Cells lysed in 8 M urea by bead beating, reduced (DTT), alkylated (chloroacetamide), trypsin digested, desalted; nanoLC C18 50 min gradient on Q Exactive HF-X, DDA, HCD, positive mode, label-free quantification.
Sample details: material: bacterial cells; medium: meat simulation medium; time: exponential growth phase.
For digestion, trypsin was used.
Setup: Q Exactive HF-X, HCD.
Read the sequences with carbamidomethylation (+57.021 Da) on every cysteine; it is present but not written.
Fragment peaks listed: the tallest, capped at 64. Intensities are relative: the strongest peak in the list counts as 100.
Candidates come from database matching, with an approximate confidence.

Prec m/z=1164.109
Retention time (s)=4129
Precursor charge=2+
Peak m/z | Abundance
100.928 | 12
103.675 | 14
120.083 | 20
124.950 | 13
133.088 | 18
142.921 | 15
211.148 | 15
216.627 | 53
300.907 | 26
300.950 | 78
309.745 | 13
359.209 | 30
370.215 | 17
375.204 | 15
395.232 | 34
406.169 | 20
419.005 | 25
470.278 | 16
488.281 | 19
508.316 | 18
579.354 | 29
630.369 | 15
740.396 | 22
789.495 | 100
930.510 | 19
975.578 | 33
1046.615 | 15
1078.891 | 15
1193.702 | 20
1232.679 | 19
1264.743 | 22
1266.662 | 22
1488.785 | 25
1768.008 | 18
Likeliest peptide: TLTTAM[+15.9949]ADQNAFAWPIALFTK (prob. 90%)
PTMs: oxidation on M6
Formula: C107H163N25O31S
Theoretical neutral mass: 2326.1668 Da
Matched intensity: 32%
Bonds covered: 7 of 20
Residues whose order the peaks leave open: T1-A5, M6-F12, P15-I16, F19-K21
Peak labels: 395.232 [y(3) +FTK], 508.316 [y(4) +L], 579.354 [y(5) +A], 789.495 [y(7) +PI], 975.578 [y(8) +W], 1046.615 [y(9) +A], 488.281 [b(5)], 120.083 [immonium F]